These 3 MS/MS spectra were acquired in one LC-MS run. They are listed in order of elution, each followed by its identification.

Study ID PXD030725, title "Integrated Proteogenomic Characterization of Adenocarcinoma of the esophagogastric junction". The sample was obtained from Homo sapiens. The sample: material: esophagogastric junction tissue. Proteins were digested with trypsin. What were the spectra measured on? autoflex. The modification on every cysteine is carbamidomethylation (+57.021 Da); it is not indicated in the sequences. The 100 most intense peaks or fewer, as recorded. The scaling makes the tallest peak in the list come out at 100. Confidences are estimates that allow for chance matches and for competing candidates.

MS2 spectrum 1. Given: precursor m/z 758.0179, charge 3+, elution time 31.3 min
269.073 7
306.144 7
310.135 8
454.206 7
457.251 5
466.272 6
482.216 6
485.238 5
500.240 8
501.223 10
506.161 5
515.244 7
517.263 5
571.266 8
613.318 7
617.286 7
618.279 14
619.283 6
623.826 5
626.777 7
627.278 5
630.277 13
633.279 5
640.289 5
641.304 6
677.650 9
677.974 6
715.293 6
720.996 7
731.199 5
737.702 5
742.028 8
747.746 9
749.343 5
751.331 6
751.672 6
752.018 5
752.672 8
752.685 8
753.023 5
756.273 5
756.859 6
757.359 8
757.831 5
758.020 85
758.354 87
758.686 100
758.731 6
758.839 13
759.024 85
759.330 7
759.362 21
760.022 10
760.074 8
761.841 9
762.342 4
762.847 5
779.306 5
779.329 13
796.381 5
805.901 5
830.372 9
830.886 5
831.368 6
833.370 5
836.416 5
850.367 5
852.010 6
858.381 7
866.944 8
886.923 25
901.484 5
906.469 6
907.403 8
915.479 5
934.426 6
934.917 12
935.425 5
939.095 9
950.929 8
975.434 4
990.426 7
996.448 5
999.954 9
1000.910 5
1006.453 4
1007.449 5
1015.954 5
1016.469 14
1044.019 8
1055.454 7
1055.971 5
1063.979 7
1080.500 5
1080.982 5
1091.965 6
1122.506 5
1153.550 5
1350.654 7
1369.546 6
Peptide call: LEEQLHNEMQLKDEMEQK
Match confidence: probable, 90%
Other contenders: nothing close
Formula: C94H154N26O35S2
From protein: Rho-associated protein kinase 1 (ROCK1, Q13464)
Assigned peaks: 454.206 (y7^2), 482.216 (b4-18), 500.240 (b4), 613.318 (b5), 618.279 (b10-17^2), 626.777 (b10^2), 627.278 (b10^2 13C), 640.289 (y10^2), 752.018 (precursor-18^3), 758.020 (precursor^3), 758.354 (precursor^3 13C), 758.686 (precursor^3 13C2), 759.024 (precursor^3 13C3), 761.841 (y12^2), 762.342 (y12^2 13C), 762.847 (y12^2 13C2), 779.329 (y6), 796.381 (b13-17^2), 830.372 (y13^2), 886.923 (y14^2), 907.403 (y7), 934.917 (b15^2), 935.425 (b15^2 13C), 950.929 (y15^2), 975.434 (b8-18), 990.426 (b16-18^2), 1006.453 (y16-18^2)

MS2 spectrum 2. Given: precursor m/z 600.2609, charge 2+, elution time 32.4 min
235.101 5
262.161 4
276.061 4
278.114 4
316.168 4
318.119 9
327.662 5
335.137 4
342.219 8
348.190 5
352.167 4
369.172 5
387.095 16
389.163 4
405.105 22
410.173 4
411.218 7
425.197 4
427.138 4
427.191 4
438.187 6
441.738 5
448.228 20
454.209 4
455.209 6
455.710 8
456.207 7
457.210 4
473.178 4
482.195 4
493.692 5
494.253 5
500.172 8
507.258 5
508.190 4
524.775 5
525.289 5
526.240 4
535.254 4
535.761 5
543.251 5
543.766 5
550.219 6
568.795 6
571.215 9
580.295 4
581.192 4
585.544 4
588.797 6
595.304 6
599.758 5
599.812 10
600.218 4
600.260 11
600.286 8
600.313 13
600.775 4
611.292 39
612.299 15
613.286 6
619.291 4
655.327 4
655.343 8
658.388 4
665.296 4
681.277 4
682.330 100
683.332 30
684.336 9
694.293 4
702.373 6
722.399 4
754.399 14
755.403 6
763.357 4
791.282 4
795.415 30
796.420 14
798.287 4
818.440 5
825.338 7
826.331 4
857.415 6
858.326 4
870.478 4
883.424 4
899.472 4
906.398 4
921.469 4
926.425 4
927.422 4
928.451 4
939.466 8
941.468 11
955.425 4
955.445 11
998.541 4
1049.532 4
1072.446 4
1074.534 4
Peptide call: EDCIAYICR
Match confidence: secure, 99%
Other contenders: nothing close
Formula: C49H78N14O17S2
From protein: Misshapen-like kinase 1 (MINK1, Q8N4C8)
Assigned peaks: 318.119 (y2-17), 348.190 (int IAY), 387.095 (b3-18), 405.105 (b3), 448.228 (y3), 500.172 (b4-18), 571.215 (b5-18), 600.260 (precursor^2), 611.292 (y4), 612.299 (y4 13C), 665.296 (y5-17), 682.330 (y5), 683.332 (y5 13C), 684.336 (y5 13C2), 795.415 (y6), 796.420 (y6 13C), 955.445 (y7)

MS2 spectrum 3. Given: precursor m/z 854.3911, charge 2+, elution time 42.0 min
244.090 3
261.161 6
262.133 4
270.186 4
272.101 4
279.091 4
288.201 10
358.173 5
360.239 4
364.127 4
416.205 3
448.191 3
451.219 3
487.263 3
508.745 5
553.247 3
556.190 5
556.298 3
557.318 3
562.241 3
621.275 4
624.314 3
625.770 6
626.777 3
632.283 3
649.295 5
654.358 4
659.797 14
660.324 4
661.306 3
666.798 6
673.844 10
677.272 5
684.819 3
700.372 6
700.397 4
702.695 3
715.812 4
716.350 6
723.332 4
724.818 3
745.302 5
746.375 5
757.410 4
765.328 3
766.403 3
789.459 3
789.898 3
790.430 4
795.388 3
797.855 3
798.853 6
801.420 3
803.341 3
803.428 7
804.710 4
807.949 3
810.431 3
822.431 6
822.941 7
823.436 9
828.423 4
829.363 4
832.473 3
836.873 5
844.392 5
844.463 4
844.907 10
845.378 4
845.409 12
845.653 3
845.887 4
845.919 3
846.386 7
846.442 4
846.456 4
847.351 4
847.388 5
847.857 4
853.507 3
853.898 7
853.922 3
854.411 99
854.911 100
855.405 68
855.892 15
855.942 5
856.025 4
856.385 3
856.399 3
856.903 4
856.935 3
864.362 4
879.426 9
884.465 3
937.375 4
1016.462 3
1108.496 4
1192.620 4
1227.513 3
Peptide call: LFEGNMHYDTPDIR
Match confidence: secure, 99%
Other contenders: nothing close
Formula: C75H110N20O24S
From protein: Neuropilin-2 (NRP2, O60462)
Assigned peaks: 261.161 (b2), 288.201 (y2), 508.745 (y8^2), 659.797 (y11^2), 715.812 (y12-17^2), 716.350 (y6), 797.855 (y13^2), 829.363 (b7), 845.378 (precursor-18^2), 845.887 (precursor-18^2 13C), 846.386 (precursor-18^2 13C2), 879.426 (y7), 1016.462 (y8)